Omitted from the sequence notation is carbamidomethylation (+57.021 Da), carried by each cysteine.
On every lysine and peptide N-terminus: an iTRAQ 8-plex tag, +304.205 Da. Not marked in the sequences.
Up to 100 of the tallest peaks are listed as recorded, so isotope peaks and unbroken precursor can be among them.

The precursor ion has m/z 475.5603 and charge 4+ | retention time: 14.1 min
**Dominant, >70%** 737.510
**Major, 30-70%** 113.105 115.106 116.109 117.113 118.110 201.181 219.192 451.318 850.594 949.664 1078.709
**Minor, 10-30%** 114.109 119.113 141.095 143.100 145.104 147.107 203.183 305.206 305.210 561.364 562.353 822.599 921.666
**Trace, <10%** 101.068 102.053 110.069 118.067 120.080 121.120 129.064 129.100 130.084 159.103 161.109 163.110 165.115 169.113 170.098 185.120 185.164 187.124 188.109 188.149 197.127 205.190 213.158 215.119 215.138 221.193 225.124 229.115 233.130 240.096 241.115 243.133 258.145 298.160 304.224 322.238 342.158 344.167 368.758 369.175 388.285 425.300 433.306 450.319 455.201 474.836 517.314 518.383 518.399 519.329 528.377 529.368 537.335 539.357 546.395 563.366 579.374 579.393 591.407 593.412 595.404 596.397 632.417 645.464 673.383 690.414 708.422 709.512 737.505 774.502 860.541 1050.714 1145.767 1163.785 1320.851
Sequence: KLVEIEQK, probability 99%
Mods: only the fixed ones
Formula: C65[13C]21H151N20[15N]3O23
Theoretical neutral mass: 1898.1969 Da
Matched intensity: 62%
Bonds covered: 7 of 7
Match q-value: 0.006
Precursor neutral mass: 1898.212 Da
Order not shown by the fragments: none
Explained peaks: reporter ion at 113.105 | reporter ion at 114.109 | reporter ion at 115.106 | reporter ion at 116.109 | reporter ion at 117.113 | reporter ion at 118.110 | reporter ion at 119.113 | reporter ion at 121.120 | int LV-CO at 185.164 | int LV at 213.158 | int EI-CO at 215.138 | int EI-H2O at 225.124 | int EI at 243.133 | tag ion at 305.210 | y1-H2O at 433.306 | y1 at 451.318 | y2-H2O at 561.364 | y2-NH3 at 562.353 | y2 at 579.374 | b5++ at 596.397 | y3-H2O at 690.414 | y3 at 708.422 | a1 at 709.512 | b1 at 737.510 | a2 at 822.599 | b2 at 850.594 | a3 at 921.666 | b3 at 949.664 | a4 at 1050.714 | b4 at 1078.709 | b6 at 1320.851

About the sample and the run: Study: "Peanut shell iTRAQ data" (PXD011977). Sample species: Arachis hypogaea. Conditions of this sample: run type: fraction series; material: shell; extract: high-pH reversed-phase peptide fraction; itraq channels: mixed treatment conditions. Proteins were cut into peptides with trypsin. Tandem mass spectra were obtained on TripleTOF 5600.